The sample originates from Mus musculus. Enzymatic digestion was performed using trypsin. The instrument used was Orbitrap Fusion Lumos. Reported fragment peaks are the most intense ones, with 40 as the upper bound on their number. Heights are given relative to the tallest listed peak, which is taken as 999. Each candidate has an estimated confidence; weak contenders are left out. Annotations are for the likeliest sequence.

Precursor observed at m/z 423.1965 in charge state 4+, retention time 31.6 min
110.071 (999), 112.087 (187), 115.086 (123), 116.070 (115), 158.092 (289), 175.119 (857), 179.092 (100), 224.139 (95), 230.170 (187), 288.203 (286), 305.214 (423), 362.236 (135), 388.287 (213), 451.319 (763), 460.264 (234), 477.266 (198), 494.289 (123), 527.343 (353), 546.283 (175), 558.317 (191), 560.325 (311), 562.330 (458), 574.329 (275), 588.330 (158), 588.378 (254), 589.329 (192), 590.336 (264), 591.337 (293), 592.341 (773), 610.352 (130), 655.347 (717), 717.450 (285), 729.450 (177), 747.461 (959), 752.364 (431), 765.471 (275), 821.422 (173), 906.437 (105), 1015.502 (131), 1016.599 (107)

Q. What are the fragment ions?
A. imm H (110.07), tag ion (305.21), b(1)+ (362.24), y(1)+ (451.32), b(2)+ (477.27), b(3)-H3PO4+ (546.28), y(2)+ (588.38)

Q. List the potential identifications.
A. (+304.21)-GDS(+79.97)HS(+79.97)PGHK(+304.21) (confidence 99%)

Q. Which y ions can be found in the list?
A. y1 and y2.

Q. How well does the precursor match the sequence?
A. The mass error is -0.1 ppm, as the calculated m/z is 423.1965.

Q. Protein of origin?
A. Serine/arginine repetitive matrix protein 2 (Srrm2, Q8BTI8), residues 2677 to 2685.